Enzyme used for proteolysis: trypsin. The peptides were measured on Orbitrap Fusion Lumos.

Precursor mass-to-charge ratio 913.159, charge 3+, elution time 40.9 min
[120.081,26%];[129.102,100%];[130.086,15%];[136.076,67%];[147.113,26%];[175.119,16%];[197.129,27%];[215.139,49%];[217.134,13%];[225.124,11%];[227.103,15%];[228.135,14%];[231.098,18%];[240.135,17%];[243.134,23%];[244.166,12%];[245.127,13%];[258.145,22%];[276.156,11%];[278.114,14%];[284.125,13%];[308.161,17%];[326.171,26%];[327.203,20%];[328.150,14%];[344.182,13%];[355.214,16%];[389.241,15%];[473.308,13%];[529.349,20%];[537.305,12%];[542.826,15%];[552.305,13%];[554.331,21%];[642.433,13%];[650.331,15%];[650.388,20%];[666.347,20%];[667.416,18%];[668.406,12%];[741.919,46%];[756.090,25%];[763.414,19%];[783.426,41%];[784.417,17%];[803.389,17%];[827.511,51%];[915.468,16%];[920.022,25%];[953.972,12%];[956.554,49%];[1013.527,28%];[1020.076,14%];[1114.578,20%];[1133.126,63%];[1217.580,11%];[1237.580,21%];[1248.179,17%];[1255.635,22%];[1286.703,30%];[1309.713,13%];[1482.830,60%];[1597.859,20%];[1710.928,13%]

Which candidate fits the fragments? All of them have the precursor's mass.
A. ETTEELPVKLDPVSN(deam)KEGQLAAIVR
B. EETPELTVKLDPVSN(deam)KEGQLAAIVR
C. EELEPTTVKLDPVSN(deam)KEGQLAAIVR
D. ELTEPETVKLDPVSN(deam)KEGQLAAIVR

Choice D (ELTEPETVKLDPVSN(deam)KEGQLAAIVR). Number of matched b and y ions: 14 for A, 14 for B, 14 for C and 18 for D.

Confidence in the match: 0.98
Matched peaks: y1 175.12; y5 529.35; y6 642.43; y8 827.51; y9 956.55; y10++ 542.83; y12 1286.70; y14 1482.83; y14++ 741.92; y15 1597.86; y16 1710.93; y17++ 920.02; y19++ 1020.08; y21++ 1133.13; y23++ 1248.18; b2 243.13; b3 344.18; b11 1255.64; b2-H2O 225.12; b3-H2O 326.17; a2 215.14; internal PV 197.13; internal EP 227.10; internal TE 231.10; internal KE-H2O 240.14; internal KE 258.15; internal TEP 328.15